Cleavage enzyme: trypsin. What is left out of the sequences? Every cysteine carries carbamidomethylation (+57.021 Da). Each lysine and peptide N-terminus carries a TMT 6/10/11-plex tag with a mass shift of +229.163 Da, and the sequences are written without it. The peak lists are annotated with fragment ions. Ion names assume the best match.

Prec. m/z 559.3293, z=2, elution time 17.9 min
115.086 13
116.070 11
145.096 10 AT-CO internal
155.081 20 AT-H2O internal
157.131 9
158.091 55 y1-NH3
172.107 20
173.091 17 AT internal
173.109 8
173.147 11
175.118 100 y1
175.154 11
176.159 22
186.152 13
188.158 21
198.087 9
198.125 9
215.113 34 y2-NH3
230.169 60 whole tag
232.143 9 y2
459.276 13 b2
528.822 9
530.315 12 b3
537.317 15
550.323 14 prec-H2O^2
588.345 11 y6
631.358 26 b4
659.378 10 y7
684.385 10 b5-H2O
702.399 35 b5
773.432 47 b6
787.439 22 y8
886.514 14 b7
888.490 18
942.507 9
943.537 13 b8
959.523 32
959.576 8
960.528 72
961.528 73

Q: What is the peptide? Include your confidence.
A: TQATAALGR
Estimated probability: 99%
Runners-up: nothing close

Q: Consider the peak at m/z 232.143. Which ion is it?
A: Ion: y2. m/z: 232.143. Corresponds to the last 2 residues (GR), charge 1+.

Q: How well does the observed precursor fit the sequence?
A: Calculated m/z: 559.3300; error: -1.2 ppm.